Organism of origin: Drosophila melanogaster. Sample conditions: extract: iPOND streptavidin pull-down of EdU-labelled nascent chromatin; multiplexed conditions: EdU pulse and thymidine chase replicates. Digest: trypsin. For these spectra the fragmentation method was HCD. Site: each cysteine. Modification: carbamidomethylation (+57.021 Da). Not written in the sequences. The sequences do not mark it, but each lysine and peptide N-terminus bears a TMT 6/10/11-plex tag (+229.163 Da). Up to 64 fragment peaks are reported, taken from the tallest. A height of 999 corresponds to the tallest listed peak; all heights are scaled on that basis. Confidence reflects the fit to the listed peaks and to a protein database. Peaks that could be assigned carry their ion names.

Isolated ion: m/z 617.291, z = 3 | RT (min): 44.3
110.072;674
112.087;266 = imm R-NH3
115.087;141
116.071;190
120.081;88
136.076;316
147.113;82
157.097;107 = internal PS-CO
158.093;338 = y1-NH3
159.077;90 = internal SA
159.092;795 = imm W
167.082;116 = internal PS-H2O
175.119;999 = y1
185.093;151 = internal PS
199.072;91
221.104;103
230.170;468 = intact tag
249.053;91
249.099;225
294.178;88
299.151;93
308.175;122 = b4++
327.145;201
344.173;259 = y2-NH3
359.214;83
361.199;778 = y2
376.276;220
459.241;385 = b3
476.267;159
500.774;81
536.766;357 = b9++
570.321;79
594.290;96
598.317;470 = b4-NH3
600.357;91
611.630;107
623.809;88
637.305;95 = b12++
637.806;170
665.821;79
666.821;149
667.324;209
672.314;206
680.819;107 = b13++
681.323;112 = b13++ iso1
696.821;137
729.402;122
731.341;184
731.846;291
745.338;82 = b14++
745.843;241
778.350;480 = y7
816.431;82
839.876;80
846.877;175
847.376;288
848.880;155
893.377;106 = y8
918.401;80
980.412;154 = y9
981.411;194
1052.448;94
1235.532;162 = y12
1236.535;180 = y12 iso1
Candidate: GGDRPSASN(+0.98)GGSSEWR
Confidence: almost certain, 99%
Lower-ranked matches: nothing close
Mods: deamidation on N9
Molecular formula: C72[13C]4H117N24[15N]O29
Intensity explained: 53%
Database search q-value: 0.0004
Precursor neutral mass: 1848.851 Da